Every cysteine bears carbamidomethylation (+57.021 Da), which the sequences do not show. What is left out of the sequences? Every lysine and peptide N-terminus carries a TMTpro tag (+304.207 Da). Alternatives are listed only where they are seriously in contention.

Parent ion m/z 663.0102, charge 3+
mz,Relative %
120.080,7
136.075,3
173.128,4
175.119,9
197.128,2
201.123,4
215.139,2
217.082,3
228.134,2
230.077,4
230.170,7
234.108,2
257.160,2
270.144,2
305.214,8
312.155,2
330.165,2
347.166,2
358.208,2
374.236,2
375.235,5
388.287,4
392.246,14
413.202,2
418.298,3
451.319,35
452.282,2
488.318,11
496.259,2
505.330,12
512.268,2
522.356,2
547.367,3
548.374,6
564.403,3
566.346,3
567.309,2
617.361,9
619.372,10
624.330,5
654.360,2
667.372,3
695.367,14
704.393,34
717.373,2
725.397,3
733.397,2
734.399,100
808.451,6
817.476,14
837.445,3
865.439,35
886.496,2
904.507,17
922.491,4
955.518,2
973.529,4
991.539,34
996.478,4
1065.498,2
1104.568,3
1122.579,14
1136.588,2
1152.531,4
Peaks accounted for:
734.399 → b4
865.439 → b5
991.539 → y9
704.393 → y6
904.507 → y8
1122.579 → y10
817.476 → y7
392.246 → b1
505.330 → b2
488.318 → y4
619.372 → b3
175.119 → y1
617.361 → y5
305.214 → tag ion
375.235 → y3
1152.531 → b8-H2O
973.529 → y9-H2O
201.123 → int SL
996.478 → b6
230.077 → int ND
173.128 → int SL-CO
837.445 → a5
217.082 → int SE
1104.568 → y10-H2O
886.496 → y8-H2O
330.165 → int LSE
257.160 → y2-NH3
1065.498 → b7-H2O
717.373 → b4-NH3
312.155 → int LSE-H2O
228.134 → int IN
197.128 → int LT-H2O
358.208 → y3-NH3
215.139 → int LT
Top hit: SINDMMSSLSELTVR
Est. probability: 99%
Runners-up: -
Error: +0.1 ppm
Intensity explained: 73%
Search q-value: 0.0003
Measured neutral mass: 1986.009 Da

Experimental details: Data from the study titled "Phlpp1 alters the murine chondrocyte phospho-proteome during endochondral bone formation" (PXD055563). In terms of species, the sample is from Mus musculus. Experimental condition: material: chondrocytes; extract: total protein (unenriched); fraction: 01. Cleavage enzyme: trypsin. MS instrument: Orbitrap Fusion Lumos.